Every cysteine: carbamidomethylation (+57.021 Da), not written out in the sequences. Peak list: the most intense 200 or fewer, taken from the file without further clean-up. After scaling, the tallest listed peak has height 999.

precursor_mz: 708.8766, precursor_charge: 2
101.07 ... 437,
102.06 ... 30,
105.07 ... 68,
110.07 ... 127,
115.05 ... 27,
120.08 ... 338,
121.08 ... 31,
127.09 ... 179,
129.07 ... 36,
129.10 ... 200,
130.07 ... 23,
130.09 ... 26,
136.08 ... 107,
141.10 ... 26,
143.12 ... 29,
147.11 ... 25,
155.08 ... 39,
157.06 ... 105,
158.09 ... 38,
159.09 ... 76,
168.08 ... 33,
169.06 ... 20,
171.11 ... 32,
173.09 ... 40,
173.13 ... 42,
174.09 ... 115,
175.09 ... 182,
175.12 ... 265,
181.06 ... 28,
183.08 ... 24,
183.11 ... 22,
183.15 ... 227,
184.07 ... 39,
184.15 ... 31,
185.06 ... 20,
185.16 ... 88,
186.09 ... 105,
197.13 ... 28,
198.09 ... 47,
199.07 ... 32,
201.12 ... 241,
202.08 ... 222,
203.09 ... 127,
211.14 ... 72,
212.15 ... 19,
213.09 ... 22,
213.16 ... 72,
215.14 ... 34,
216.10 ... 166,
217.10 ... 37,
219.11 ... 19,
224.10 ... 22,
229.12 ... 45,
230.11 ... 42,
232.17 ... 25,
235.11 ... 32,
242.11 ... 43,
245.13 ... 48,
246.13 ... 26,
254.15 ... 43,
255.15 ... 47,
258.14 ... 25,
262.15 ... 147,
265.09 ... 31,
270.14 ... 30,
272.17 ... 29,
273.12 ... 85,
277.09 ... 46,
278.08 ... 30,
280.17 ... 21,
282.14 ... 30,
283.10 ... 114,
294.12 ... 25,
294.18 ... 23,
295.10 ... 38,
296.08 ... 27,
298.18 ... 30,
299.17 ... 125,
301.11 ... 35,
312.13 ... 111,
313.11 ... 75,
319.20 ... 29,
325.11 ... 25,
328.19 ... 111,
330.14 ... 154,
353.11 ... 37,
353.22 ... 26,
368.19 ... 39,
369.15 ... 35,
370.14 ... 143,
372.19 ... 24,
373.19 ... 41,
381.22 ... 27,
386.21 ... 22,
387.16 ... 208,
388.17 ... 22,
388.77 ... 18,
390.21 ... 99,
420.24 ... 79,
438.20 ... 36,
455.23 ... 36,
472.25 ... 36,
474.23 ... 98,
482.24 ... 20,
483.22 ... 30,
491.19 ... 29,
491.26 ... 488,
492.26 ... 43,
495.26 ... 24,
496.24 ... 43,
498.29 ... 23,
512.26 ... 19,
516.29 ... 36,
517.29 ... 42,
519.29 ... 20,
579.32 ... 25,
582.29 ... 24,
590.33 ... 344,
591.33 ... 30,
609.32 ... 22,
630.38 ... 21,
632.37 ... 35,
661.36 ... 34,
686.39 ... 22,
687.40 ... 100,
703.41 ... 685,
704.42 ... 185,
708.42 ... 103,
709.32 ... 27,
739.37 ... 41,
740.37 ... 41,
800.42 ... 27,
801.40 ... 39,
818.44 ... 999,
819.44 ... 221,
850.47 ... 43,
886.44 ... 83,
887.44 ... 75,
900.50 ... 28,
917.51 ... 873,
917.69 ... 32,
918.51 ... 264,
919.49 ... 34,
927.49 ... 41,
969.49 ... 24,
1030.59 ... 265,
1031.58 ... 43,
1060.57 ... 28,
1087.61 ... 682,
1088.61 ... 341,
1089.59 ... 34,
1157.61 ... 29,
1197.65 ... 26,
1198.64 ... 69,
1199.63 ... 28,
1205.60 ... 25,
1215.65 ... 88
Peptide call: NSQGLVDLVTQSR [confident]
Elemental formula: C58H101N19O22; Monoisotopic mass: 1415.7369 Da; Mass error: +1.3 ppm; Bonds covered: 11 of 12; Organism: Neurospora crassa; Neutral mass: 1415.739 Da; Stretches of unproven order: N1-S2
Ions assigned:
101.07  Imm-Q
143.12  internal GL-CO
158.09  y(1)-NH3
171.11  internal GL
173.13  internal VT-CO
174.09  a(2)
175.12  y(1)
183.11  internal VT-H2O
184.07  b(2)-H2O
185.06  b(2)-NH3
185.16  internal LV-CO
186.09  internal QG
198.09  internal SQ-H2O
201.12  internal VT
202.08  b(2)
213.16  internal LV
216.10  internal SQ
229.12  internal DL
230.11  internal TQ
245.13  y(2)-NH3
262.15  y(2)
273.12  internal SQG
299.17  internal QGL
312.13  b(3)-H2O
313.11  b(3)-NH3
328.19  internal LVD
330.14  b(3)
369.15  b(4)-H2O
370.14  b(4)-NH3
373.19  y(3)-NH3
386.21  internal SQGL
387.16  b(4)
388.17  b(4) iso1
390.21  y(3)
474.23  y(4)-NH3
482.24  b(5)-H2O
483.22  b(5)-NH3
491.26  y(4)
492.26  y(4) iso1
582.29  b(6)-NH3
590.33  y(5)
591.33  y(5) iso1
686.39  y(6)-NH3
703.41  y(6)
704.42  y(6) iso1
800.42  y(7)-H2O
801.40  y(7)-NH3
818.44  y(7)
819.44  y(7) iso1
917.51  y(8)
918.51  y(8) iso1
1030.59  y(9)
1087.61  y(10)
1088.61  y(10) iso1
1197.65  y(11)-H2O
1198.64  y(11)-NH3

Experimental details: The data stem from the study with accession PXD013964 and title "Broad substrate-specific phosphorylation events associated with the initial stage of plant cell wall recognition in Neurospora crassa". The material is from Neurospora crassa. Conditions of this sample: strain: FGSC 2489; genotype: wild type; medium: Vogel's salts, pre-grown on 2% sucrose; treatment: cellobiose; dose: 0.5%; time: 2 minute. Digestion protease: trypsin. Tandem mass spectra were obtained on Q Exactive.